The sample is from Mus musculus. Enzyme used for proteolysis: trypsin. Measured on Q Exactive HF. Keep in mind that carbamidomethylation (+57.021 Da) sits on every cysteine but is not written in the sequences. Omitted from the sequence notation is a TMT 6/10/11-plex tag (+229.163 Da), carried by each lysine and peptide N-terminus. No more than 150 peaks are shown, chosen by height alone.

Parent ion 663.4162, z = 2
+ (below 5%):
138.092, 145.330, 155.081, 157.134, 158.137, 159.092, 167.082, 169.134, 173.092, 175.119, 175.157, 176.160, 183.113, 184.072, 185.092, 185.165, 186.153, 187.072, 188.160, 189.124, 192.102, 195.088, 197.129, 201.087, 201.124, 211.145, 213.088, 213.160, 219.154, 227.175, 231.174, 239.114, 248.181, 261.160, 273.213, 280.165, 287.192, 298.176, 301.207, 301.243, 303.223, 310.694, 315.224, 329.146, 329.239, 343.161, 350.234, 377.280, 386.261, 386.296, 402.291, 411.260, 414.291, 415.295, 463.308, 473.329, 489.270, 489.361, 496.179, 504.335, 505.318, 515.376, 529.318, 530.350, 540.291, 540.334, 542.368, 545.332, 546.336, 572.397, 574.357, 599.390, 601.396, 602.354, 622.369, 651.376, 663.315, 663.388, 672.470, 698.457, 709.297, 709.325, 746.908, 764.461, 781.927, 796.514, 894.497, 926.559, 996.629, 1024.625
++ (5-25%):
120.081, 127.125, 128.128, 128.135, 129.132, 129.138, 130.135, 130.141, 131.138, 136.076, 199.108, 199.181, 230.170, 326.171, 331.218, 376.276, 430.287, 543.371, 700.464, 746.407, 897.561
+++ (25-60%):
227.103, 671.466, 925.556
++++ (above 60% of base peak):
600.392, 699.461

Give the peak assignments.
reporter ion = 127.13, reporter ion = 128.13, reporter ion = 128.14, reporter ion = 129.13, reporter ion = 129.14, reporter ion = 130.14, reporter ion = 130.14, reporter ion = 131.14, int(VP-CO) = 169.13, int(VL-CO) = 185.17, y2 = 189.12, int(VP) = 197.13, int(PE-CO) = 199.11, int(LL-CO) = 199.18, int(VL) = 213.16, int(PE) = 227.10, int(LL) = 227.18, whole tag = 230.17, whole tag isotope = 231.17, a1 = 303.22, int(VPE) = 326.17, b1 = 331.22, a2 = 402.29, b2 = 430.29, a3 = 515.38, b3 = 543.37, a4 = 572.40, b4 = 600.39, b4 isotope = 601.40, a5 = 671.47, a5 isotope = 672.47, b5 = 699.46, b5 isotope = 700.46, b6 = 796.51, a7 = 897.56, b7 = 925.56, b7 isotope = 926.56, a8 = 996.63, b8 = 1024.63

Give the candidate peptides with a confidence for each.
TVLGVPEVLLG - secure, 99%

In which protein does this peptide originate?
Trifunctional enzyme subunit alpha, mitochondrial (Hadha, Q8BMS1), residues 167 to 177.

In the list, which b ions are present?
b1, b2, b3, b4, b5, b6, b7 and b8.

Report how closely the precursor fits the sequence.
We calculate m/z 663.4157, so the error is +0.7 ppm.

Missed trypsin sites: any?
Count: 0.